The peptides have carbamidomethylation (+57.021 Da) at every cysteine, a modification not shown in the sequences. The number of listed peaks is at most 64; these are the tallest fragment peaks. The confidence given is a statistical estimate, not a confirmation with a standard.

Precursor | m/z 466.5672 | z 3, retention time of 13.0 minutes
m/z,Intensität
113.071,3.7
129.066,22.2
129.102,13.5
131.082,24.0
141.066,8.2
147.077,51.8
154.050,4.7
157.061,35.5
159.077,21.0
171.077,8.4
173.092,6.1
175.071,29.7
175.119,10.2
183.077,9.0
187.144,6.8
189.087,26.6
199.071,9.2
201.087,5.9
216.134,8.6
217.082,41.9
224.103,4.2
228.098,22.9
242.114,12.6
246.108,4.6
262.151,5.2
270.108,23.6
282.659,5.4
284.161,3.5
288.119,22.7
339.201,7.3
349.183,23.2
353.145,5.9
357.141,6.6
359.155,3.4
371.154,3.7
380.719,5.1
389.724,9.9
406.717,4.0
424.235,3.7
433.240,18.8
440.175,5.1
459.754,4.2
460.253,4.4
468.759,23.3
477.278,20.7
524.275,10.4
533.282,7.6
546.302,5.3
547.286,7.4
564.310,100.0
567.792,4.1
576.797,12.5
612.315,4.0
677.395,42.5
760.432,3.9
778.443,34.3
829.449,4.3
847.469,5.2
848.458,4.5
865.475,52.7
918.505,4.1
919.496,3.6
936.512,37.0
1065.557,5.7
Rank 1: SSASEASTISKSSR (99%)
Elemental formula: C54H96N18O25; Monoisotopic mass: 1396.6794 Da; Explained intensity: 89%
Fragment ions: 131.082 internal-SA-CO | 141.066 internal-SA-H2O | 147.077 a2 | 157.061 b2-H2O | 159.077 internal-SA | 171.077 internal-ST-H2O | 173.092 internal-EA-CO | 175.071 b2 | 175.119 y1 | 183.077 internal-EA-H2O | 189.087 internal-ST | 199.071 internal-SE-H2O | 201.087 internal-EA | 216.134 internal-SK | 217.082 internal-SE | 228.098 b3-H2O | 246.108 b3 | 262.151 y2 | 270.108 internal-ASE-H2O | 282.659 y5 2+ | 288.119 internal-ASE | 339.201 y6 2+ | 349.183 y3 | 359.155 internal-ASEA | 380.719 y7-H2O 2+ | 389.724 y7 2+ | 424.235 y8-H2O 2+ | 433.240 y8 2+ | 459.754 y9-H2O 2+ | 460.253 y4-NH3 | 468.759 y9 2+ | 477.278 y4 | 524.275 y10-H2O 2+ | 533.282 y10 2+ | 546.302 y5-H2O | 547.286 y5-NH3 | 564.310 y5 | 567.792 y11-H2O 2+ | 576.797 y11 2+ | 612.315 y12 2+ | 677.395 y6 | 760.432 y7-H2O | 778.443 y7 | 847.469 y8-H2O | 865.475 y8 | 918.505 y9-H2O | 936.512 y9 | 1065.557 y10

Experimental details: Conditions of this sample: run type: standard. Which fragmentation method? HCD. Material: synthetic peptides.